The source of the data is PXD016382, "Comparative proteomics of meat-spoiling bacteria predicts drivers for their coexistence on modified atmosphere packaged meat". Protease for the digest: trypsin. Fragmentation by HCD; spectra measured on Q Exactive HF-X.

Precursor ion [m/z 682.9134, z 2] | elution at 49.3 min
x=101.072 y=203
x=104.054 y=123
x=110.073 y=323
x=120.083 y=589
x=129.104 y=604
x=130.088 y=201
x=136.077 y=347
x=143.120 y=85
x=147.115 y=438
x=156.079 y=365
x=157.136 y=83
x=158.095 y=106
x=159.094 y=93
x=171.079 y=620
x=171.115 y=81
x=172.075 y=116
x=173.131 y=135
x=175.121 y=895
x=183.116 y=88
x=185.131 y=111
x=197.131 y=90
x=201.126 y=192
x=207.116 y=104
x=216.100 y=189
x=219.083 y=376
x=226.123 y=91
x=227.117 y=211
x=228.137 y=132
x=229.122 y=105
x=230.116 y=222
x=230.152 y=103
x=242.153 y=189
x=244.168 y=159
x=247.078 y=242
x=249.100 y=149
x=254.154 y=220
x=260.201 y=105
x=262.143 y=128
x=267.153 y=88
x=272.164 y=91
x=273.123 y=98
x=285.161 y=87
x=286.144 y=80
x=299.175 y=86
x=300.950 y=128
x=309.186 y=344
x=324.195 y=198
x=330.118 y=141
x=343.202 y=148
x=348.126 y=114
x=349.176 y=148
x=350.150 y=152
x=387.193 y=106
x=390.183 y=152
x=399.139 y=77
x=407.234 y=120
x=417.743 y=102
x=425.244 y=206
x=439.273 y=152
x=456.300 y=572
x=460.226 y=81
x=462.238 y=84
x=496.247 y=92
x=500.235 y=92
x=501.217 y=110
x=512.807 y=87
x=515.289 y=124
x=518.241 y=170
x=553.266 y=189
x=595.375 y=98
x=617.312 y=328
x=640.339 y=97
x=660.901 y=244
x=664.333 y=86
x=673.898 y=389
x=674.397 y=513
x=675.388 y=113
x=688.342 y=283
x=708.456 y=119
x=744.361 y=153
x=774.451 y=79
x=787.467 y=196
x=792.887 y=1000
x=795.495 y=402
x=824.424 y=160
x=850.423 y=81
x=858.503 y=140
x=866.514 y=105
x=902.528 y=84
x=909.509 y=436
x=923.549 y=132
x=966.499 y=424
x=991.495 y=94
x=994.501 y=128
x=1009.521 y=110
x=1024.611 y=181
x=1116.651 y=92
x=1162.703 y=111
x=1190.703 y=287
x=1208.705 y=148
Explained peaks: 175.121 is y1, 456.300 is y4, 324.195 is b3, 425.244 is b4, 640.339 is b6, 1190.703 is b11, 158.095 is y1-NH3, 439.273 is y4-NH3, 595.375 is y5-NH3, 708.456 is y6-NH3, 795.495 is y7-NH3, 923.549 is y8-NH3, 1024.611 is y9-NH3, 512.807 is y9-NH3(2+), 207.116 is b2-H2O, 407.234 is b4-H2O, 197.131 is a2, 1162.703 is a11, 674.397 is prec-NH3(2+), 101.072 is imm Q
Possible identities:
1. [Gln->pyro-Glu]-QIVTQSLRPLAR, 90%
Chemical formula: C60H105N19O17 | Matched intensity: 24% | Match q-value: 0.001 | Neutral mass: 1363.812 Da